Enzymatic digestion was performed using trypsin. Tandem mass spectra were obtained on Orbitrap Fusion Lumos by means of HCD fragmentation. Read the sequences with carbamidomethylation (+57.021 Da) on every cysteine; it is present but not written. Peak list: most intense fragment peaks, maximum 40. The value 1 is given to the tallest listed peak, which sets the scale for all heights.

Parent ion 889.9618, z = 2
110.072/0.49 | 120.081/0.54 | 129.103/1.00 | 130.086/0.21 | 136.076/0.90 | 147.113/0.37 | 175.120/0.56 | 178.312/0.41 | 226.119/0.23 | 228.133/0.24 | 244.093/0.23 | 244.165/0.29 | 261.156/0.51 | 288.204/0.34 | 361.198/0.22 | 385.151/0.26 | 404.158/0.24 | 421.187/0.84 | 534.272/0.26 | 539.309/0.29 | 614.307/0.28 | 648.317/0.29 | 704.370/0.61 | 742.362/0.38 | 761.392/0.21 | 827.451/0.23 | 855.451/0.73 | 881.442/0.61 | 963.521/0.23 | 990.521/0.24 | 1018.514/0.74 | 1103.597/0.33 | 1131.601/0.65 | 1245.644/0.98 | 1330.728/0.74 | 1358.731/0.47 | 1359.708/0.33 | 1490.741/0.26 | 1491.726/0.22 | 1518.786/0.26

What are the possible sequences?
{"RAWAEQLYLNICNK": "high, 90%"}

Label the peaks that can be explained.
y1-H2O	129.103
b10	1245.644
imm(Y)	136.076
y3	421.187
b8	1018.514
a11	1330.728
b7	855.451
b9	1131.601
precursor-NH3²⁺	881.442
y2	261.156
b11	1358.731
b6	742.362
y1	147.113
a9	1103.597
y5	648.317
b5	614.307
y4	534.272
a8	990.521
y3-NH3	404.158
a7	827.451
y6	761.392
y1-NH3	130.086

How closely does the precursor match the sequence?
The calculated m/z comes out at 889.9540, for an error of +8.8 ppm.